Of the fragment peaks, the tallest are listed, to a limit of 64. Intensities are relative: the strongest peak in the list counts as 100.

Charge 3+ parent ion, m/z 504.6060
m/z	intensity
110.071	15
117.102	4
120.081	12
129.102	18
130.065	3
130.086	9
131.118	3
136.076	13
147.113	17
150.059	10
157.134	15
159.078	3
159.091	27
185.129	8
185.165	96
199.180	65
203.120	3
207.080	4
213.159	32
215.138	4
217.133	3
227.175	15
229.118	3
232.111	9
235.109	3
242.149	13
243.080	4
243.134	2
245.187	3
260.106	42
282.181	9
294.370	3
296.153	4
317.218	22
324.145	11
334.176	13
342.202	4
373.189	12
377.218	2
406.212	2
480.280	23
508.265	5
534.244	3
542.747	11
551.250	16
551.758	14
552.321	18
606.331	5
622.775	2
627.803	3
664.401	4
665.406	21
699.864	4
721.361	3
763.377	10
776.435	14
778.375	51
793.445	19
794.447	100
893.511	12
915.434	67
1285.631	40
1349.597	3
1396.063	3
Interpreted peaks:
147.113: y(1) +K
406.212: y(3) +C(cam)V
606.331: y(5) +VT
721.361: y(6) +D
778.375: y(7) +G
915.434: y(8) +H
1285.631: y(11) +AIW
699.864: y(12)^2+ +I
227.175: b(2) +LI
129.102: y(1)-18
130.086: y(1)-17
542.747: y(9)-17^2+
199.180: a(2)
508.265: int(AIWH)
110.071: imm(H)
159.091: imm(W)
Sequence: LIAIWHGDVTC(cam)VK
Certainty: near certain
Mods: carbamidomethylation on C11; Calculated monoisotopic mass: 1510.7966 Da; Intensity explained: 36%; Bonds covered: 8 of 12; Organism: Nematostella vectensis; Precursor neutral mass: 1510.796 Da; Specificity: one end was not made by the enzyme; Order not fixed by the main ion series: A3-W5, V9-T10, C11-V12

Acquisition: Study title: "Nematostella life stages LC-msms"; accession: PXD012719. Species of origin: Nematostella vectensis. Peptides were generated by digestion with trypsin. Mass spectrometer used: Q Exactive. Peaks come from MaxQuant's processed lists, in which most multiply charged fragments are given as 1+.